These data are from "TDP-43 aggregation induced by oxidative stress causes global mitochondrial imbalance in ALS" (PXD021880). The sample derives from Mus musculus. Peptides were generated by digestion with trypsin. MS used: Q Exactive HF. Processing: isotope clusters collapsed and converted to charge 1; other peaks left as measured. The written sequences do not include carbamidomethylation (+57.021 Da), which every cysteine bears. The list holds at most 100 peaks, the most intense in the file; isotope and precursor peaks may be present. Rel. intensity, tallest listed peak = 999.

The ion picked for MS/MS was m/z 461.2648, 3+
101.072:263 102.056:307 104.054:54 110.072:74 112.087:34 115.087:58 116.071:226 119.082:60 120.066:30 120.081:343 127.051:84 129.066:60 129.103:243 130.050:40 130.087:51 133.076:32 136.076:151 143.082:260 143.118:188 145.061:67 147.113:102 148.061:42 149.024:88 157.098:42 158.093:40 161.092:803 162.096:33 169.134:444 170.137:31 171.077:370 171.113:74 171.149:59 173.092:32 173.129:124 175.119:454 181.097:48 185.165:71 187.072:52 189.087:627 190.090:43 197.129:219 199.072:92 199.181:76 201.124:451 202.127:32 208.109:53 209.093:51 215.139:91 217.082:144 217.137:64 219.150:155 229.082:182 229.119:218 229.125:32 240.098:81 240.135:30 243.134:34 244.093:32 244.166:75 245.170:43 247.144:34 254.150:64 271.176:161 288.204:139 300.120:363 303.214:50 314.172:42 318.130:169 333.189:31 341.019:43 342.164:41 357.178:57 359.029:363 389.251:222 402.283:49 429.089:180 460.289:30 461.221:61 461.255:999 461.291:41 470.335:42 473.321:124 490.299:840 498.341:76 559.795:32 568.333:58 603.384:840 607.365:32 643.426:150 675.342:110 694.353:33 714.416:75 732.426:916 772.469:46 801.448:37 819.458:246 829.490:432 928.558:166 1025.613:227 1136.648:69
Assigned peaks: 175.119 (y1) | 303.214 (y2) | 402.283 (y3) | 473.321 (y4) | 643.426 (y6) | 772.469 (y7) | 829.490 (y8) | 928.558 (y9) | 1025.613 (y10) | 229.119 (b2) | 357.178 (b3) | 158.093 (y1-NH3) | 1136.648 (y11-NH3) | 568.333 (y11-H2O++) | 201.124 (a2) | 101.072 (Imm-Q) | 102.056 (Imm-E) | 112.087 (Imm-R-NH3) | 202.127 (a2 isotope)
Best hit: VEQPVGEGLAVKR
How sure: high, 99%
Chemical formula: C60H104N18O19
Precursor mass error: +0.0 ppm
Cleavages seen: 10 of 12
Species: Mus musculus
Observed mass: 1380.773 Da